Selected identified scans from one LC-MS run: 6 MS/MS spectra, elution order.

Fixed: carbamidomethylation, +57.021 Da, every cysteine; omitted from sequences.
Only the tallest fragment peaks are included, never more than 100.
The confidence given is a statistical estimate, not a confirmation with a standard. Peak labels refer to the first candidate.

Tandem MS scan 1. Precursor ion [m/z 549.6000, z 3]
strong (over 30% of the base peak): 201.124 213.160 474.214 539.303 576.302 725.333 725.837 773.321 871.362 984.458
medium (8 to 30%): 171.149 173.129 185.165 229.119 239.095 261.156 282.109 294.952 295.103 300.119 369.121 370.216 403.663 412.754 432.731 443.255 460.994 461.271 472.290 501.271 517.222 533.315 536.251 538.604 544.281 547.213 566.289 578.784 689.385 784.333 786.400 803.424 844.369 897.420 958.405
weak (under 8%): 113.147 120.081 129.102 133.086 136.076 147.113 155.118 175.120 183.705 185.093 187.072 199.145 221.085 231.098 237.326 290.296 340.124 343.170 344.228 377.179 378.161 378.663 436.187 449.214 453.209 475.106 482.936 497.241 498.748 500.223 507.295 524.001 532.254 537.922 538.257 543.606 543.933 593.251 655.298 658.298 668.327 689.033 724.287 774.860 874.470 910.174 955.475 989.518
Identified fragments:
ion	m/z
y1	147.11
y2	261.16
y4	461.27
y5	576.30
y6	689.39
y7	803.42
y8	874.47
b3	343.17
b4	474.21
b6	658.30
b7	773.32
b8	844.37
b9	958.41
b10++	536.25
y1-H2O	129.10
y4-H2O	443.26
y7-NH3	786.40
y11-NH3++	578.78
b7-H2O++	378.16
prec-NH3+++	543.93
PSD-H2O internal	282.11
PSD internal	300.12
What it could be: {"RDAMPSDANLN[Deamidated]SINK": 0.99}
Mass error: +3.1 ppm
Intensity explained: 32%
Precursor neutral mass: 1645.778 Da

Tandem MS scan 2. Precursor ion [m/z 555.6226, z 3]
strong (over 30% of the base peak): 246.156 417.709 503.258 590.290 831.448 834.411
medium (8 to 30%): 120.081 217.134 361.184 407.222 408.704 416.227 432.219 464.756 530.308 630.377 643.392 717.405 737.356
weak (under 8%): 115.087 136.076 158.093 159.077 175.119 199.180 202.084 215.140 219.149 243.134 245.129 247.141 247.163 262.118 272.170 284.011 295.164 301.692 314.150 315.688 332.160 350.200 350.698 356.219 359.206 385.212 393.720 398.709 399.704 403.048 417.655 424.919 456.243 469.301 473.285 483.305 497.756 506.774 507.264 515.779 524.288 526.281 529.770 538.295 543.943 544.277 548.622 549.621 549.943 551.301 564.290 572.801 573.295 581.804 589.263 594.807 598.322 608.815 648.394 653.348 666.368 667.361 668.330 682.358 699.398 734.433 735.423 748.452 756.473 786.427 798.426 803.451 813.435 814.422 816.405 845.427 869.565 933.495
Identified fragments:
ion	m/z
y1	175.12
y2	246.16
y3	361.18
y4	432.22
y5	503.26
y6	590.29
y7	737.36
y8	834.41
y8++	417.71
b4	483.31
b5	630.38
b5++	315.69
b6	717.41
b6++	359.21
b7	831.45
b7++	416.23
b8++	464.76
b10++	581.80
y1-NH3	158.09
y8-H2O	816.41
y8-H2O++	408.70
b6-H2O	699.40
b6-H2O++	350.20
b7-H2O	813.44
b7-NH3	814.42
b7-H2O++	407.22
b8-NH3++	456.24
b9-NH3++	529.77
b10-H2O++	572.80
b10-NH3++	573.30
b11-NH3++	608.82
a7	803.45
prec-H2O+++	549.62
prec-NH3+++	549.94
SA internal	159.08
SN internal	202.08
PF-CO internal	217.13
PF internal	245.13
NF internal	262.12
PFS-H2O internal	314.15
PFS internal	332.16
PFSAAD internal	589.26
imm F	120.08
What it could be: {"VRINFSNPFSAADAR": 0.99}
Mass error: +1.8 ppm
Intensity explained: 78%
Precursor neutral mass: 1663.846 Da

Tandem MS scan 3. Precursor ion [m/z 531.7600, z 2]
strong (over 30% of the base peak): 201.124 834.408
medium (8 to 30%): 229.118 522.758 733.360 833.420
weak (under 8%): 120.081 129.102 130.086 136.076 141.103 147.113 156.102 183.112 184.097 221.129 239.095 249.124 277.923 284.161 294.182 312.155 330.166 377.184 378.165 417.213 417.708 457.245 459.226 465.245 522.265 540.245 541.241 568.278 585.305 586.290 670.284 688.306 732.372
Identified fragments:
ion	m/z
y1	147.11
y2	294.18
y3	457.25
y4	586.29
y5	733.36
y6	834.41
y6++	417.71
b2	229.12
b3	330.17
y1-H2O	129.10
y1-NH3	130.09
y4-H2O	568.28
y7-H2O++	465.25
b3-H2O	312.16
b4-H2O	459.23
a2	201.12
prec-H2O++	522.76
TF-CO internal	221.13
TF internal	249.12
TFQ[Deamidated] internal	378.17
imm F	120.08
imm Y	136.08
What it could be: {"DITFQ[Deamidated]YFK": 0.99}
Mass error: -1.4 ppm
Intensity explained: 82%
Precursor neutral mass: 1061.505 Da

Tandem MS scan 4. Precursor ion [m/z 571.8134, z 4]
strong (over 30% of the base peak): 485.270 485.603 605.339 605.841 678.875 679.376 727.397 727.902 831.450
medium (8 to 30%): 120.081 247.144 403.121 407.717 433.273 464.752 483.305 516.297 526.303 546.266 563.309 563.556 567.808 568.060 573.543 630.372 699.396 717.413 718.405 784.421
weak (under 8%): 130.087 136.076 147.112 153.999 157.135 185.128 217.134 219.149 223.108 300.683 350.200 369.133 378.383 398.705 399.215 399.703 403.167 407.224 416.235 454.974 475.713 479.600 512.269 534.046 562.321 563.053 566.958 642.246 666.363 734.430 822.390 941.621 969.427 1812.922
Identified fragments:
ion	m/z
y1	147.11
y7++	433.27
y9++	526.30
y11++	605.34
y12++	678.88
y13++	727.40
y13+++	485.27
y14++	784.42
b4	483.31
b5	630.37
b6	717.41
b7	831.45
b7++	416.24
b8++	464.75
y1-NH3	130.09
y13-H2O++	718.41
b2-NH3++	120.08
b6-H2O	699.40
b6-H2O++	350.20
b7-H2O++	407.22
b7-NH3++	407.72
y11++ isotope	605.84
y12++ isotope	679.38
y13++ isotope	727.90
What it could be: {"VRINFSNPFSAADARLQLHK": 0.90}
Mass error: +0.4 ppm
Intensity explained: 63%
Precursor neutral mass: 2283.224 Da

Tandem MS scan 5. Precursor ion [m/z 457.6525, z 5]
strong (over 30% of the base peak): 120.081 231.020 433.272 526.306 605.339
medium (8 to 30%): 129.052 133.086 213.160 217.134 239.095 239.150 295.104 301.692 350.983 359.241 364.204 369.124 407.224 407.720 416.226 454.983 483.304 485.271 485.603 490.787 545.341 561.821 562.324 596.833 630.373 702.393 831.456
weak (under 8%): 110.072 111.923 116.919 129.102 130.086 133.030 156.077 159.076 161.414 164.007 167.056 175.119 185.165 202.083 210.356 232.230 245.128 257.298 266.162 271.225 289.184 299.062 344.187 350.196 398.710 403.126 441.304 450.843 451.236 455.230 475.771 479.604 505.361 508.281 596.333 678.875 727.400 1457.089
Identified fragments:
ion	m/z
y7++	433.27
y7+++	289.18
y8++	490.79
y9++	526.31
y10++	561.82
y11++	605.34
y12++	678.88
y13++	727.40
y13+++	485.27
b4	483.30
b5	630.37
b7	831.46
b7++	416.23
y1-H2O	129.10
y1-NH3	130.09
y2-H2O	266.16
y4-NH3	508.28
y11-H2O++	596.33
y11-NH3++	596.83
b2-NH3	239.15
b6-H2O++	350.20
b7-H2O++	407.22
b7-NH3++	407.72
SA internal	159.08
SN internal	202.08
PF-CO internal	217.13
PF internal	245.13
imm H	110.07
imm F	120.08
y13+++ isotope	485.60
y10++ isotope	562.32
What it could be: {"VRINFSNPFSAADARLQLHK": 0.90}
Mass error: +1.1 ppm
Intensity explained: 62%
Precursor neutral mass: 2283.226 Da

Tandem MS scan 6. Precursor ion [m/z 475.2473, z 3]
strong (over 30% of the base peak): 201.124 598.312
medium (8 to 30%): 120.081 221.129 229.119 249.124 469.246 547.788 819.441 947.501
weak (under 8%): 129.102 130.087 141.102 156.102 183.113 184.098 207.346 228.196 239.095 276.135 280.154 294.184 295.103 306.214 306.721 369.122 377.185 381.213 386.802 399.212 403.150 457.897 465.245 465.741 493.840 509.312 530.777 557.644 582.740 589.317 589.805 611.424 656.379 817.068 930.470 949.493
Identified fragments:
ion	m/z
y2	294.18
y3	381.21
y4	509.31
y5	656.38
y6	819.44
y7	947.50
y8++	547.79
y9++	598.31
y9+++	399.21
b2	229.12
y1-H2O	129.10
y1-NH3	130.09
y7-NH3	930.47
y7-H2O++	465.25
y7-NH3++	465.74
a2	201.12
prec-H2O+++	469.25
TF-CO internal	221.13
TF internal	249.12
FQ internal	276.14
TFQ internal	377.19
imm F	120.08
What it could be: {"DITFQYFKSFK": 0.99}
Mass error: +1.2 ppm
Intensity explained: 85%
Precursor neutral mass: 1422.720 Da

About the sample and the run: Taxon: Homo sapiens. Protein cleavage by trypsin. Fragmentation was carried out by HCD.